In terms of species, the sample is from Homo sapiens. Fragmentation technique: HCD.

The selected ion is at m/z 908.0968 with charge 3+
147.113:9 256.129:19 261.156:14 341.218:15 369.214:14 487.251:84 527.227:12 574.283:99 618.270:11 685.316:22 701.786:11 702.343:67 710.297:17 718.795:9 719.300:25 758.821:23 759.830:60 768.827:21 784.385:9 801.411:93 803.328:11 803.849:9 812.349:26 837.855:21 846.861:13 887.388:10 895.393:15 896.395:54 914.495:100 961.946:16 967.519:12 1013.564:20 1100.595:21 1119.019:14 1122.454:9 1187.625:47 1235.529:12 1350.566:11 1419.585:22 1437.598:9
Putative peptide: (carb)-GPLGC(cam)SNYDNLDSVSSVLVQSPENK, probability 0.90
Molecular formula: C113H180N32O44S
Precursor error: +4.9 ppm
Bonds covered: 10 of 24
Residues the ladder does not order: G1-V14, P22-E23
Labelled peaks: y(1) 147.113 | y(2) 261.156 | y(4) 487.251 | y(5) 574.283 | y(6) 702.343 | y(7) 801.411 | y(8) 914.495 | y(9) 1013.564 | y(10) 1100.595 | y(11) 1187.625 | y(6)-17 685.316 | y(7)-17 784.385 | int. LVQ 341.218